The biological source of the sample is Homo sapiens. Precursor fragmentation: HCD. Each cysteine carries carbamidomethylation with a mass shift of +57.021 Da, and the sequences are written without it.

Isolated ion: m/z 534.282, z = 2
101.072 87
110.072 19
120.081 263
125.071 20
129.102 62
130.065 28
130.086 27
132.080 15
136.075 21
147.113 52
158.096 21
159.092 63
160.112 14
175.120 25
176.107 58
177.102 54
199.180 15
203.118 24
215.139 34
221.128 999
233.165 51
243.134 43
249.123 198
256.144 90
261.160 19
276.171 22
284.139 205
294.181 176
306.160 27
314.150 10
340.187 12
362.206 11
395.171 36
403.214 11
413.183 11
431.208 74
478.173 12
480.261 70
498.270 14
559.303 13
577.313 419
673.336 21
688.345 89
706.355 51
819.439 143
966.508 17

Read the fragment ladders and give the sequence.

Converting the precursor at m/z 534.282 (2+) to neutral mass gives 1066.549 Da.

y series, read from the C-terminus, starting from water plus a proton (19.018):
y1 147.113: +128.095 = K
y2 294.181: +147.068 = F
y3 480.261: +186.080 = W
y4 577.313: +97.052 = P
y5 706.355: +129.042 = E
y6 819.439: +113.084 = L/I
y7 966.508: +147.069 = F
Last y ion to whole peptide (MH+): 101.05 = T

b series, N-terminal end first, starting from the mass of a proton (1.007):
b2 249.123: +248.116 = a gap consistent with F + T
b3 362.206: +113.083 = L/I

Assigned peptide TFLEPWFK, theoretical mass 1066.549 Da. The mass differences alone cannot distinguish L from I.

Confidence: very strong, 99%
What each peak is: imm F at 120.081, y1-H2O at 129.102, y1-NH3 at 130.086, y1 at 147.113, imm W at 159.092, internal-LE-CO at 215.139, a2 at 221.128, internal-FL-CO at 233.165, internal-LE at 243.134, b2 at 249.123, internal-PW-CO at 256.144, internal-FL at 261.160, y2-H2O at 276.171, internal-PW at 284.139, y2 at 294.181, internal-LEP at 340.187, b3 at 362.206, internal-EPW-H2O at 395.171, internal-EPW at 413.183, internal-PWF at 431.208, y3 at 480.261, y4-H2O at 559.303, y4 at 577.313, y5-H2O at 688.345, y5 at 706.355, y6 at 819.439, y7 at 966.508